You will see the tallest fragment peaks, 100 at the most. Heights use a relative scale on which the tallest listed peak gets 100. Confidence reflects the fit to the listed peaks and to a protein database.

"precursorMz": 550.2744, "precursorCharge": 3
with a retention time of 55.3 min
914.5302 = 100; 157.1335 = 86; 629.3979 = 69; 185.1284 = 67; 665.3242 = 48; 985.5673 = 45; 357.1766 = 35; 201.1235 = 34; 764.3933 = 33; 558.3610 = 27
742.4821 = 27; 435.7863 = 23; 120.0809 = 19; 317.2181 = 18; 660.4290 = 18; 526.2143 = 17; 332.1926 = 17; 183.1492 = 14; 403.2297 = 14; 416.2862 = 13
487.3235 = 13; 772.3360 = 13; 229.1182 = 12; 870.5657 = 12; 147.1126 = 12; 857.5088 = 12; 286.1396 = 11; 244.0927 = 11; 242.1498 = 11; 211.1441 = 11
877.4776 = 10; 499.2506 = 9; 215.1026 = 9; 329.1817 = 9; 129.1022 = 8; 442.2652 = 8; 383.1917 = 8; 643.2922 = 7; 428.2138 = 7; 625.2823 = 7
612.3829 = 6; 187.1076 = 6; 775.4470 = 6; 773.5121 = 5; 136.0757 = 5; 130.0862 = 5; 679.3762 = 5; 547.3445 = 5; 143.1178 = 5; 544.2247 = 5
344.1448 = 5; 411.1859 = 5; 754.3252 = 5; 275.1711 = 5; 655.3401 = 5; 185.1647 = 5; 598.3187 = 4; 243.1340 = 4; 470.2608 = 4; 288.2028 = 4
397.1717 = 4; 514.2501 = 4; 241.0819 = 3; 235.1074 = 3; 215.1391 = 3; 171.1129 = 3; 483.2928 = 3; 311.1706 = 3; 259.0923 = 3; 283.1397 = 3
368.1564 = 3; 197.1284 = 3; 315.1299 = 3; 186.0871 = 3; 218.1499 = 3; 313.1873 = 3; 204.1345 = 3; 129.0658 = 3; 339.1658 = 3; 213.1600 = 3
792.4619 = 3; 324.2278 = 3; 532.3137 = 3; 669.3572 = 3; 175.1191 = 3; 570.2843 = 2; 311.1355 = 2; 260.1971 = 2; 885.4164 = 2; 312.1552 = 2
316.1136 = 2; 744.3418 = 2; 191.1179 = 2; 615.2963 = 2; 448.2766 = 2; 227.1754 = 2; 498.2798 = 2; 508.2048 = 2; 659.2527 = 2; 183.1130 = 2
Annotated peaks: y1 147.11; y2 218.15; y3 275.17; y4 332.19; y5 403.23; y7 665.32; y8 764.39; y9 877.48; b2 259.09; b3 316.11; b5 544.22; b6 643.29; b7 772.34; b8 885.42; y1-H2O 129.10; y1-NH3 130.09; y2-NH3 201.12; b2-H2O 241.08; b4-H2O 411.19; b5-H2O 526.21; b6-H2O 625.28; b7-H2O 754.33; a6 615.30; a7 744.34; int(AGG) 186.09; int(GLD) 286.14; int(DVE) 344.14; imm. F 120.08
Call: EEGLDVEIVDFAGGAK (confidence 0.99)
Formula: C72H113N17O27
Backbone bonds with an ion: 12 of 15
From protein: ABC-type transporter, periplasmic component (H16_A2383, Q0K943)
Species: Cupriavidus necator

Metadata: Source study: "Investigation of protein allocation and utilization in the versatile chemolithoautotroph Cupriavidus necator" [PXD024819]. The sample originates from Cupriavidus necator H16. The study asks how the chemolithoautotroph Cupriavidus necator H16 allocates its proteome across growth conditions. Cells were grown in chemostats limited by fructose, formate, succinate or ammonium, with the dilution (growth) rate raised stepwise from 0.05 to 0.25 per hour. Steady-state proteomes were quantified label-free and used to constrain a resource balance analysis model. Sample conditions: strain: H16 (DSM 428); genome: GCA_000009285.2; material: whole cells; setting: chemostat steady state; medium: minimal medium, ammonium limitation (fructose carbon source); dilution rate: 0.20 per hour. The protein sample was treated with trypsin for digestion. Run on Q Exactive HF, fragmented with HCD.